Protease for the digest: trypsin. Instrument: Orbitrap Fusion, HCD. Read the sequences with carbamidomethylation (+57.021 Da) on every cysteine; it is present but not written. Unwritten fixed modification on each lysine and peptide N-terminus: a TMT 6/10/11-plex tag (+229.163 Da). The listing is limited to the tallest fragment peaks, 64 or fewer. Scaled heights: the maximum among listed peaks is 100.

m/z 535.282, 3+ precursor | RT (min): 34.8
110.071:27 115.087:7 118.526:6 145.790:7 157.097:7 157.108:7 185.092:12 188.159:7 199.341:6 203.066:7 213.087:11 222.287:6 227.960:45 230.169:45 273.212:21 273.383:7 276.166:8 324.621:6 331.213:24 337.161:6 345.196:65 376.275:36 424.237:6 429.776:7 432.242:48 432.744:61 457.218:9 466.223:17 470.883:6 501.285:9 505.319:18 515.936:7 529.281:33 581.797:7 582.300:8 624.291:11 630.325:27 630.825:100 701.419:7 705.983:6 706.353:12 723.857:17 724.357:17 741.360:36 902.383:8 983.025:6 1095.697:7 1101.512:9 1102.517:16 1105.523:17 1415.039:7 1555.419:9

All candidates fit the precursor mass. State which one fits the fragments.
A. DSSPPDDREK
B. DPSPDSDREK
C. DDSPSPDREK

Choice B, DPSPDSDREK.

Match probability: 0.99
Peak assignments: [(230.169, "cleaved tag"), (331.213, "y3++"), (345.196, "b1"), (376.275, "y1"), (424.237, "b2-H2O"), (432.242, "y5++"), (501.285, "a3"), (505.319, "y2"), (529.281, "b3"), (581.797, "y8++"), (582.300, "y8++ 13C"), (630.325, "y9++"), (741.360, "b5")]